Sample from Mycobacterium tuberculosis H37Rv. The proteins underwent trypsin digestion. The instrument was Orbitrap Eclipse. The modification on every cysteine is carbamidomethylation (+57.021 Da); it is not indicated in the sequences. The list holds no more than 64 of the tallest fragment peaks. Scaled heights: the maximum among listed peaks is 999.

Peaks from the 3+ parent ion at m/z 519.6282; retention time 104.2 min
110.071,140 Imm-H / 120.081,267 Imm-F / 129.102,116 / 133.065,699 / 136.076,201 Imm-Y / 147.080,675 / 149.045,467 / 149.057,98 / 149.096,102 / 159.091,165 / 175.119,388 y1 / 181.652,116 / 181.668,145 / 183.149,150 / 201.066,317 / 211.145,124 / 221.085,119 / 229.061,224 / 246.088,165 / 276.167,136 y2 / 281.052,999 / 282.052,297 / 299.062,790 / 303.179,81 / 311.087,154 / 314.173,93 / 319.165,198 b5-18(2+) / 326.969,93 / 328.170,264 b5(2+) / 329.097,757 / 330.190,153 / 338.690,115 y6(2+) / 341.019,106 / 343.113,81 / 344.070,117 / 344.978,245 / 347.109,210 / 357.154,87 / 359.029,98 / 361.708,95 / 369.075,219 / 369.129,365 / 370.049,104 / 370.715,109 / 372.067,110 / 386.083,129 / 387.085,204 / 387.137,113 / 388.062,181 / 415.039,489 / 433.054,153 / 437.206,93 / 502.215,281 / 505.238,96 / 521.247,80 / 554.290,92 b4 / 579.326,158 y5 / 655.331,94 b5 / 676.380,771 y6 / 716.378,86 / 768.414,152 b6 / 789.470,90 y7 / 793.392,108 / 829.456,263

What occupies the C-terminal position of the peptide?
R (arginine).

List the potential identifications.
#1 RPYHTIIPGFVTR: 99%